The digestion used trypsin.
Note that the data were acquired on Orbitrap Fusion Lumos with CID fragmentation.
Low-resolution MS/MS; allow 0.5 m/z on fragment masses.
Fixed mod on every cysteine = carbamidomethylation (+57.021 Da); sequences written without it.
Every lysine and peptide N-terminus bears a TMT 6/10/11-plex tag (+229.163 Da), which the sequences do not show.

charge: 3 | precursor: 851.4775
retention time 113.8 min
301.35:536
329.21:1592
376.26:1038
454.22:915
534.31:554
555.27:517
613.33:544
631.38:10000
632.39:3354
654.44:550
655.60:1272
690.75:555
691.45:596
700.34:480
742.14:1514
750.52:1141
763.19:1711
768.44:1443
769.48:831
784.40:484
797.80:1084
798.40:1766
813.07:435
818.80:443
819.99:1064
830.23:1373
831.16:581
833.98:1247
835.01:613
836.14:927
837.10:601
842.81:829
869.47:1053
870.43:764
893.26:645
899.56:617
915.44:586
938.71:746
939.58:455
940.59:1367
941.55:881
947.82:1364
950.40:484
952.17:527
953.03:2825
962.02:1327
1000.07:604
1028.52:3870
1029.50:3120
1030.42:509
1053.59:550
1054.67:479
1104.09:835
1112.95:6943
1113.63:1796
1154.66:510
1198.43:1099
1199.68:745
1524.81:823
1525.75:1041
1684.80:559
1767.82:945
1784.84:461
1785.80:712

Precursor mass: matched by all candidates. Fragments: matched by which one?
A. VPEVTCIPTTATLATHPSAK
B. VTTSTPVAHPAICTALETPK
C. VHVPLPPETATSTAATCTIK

Answer A: VPEVTCIPTTATLATHPSAK.

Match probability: 99%
Identified fragments:
a1	301.35
b1	329.21
y1	376.26
y3	534.31
b3	555.27
y4	631.38
y4 M+1	632.39
b4	654.44
b10-H2O++ or y11-NH3++	655.60
b11++	700.34
b12++ or y5-H2O	750.52
y13++	763.19
y5	768.44
y5 M+1	769.48
b13-H2O++ or b13-NH3++	798.40
b14++	842.81
y6	869.47
b15++	893.26
y15++	899.56
b6	915.44
y7	940.59
y7 M+1	941.55
b16++	962.02
b7	1028.52
b7 M+1	1029.50
y19-NH3++ or y19-H2O++	1104.09
y19++	1112.95
y9	1154.66
y13	1524.81
b15	1784.84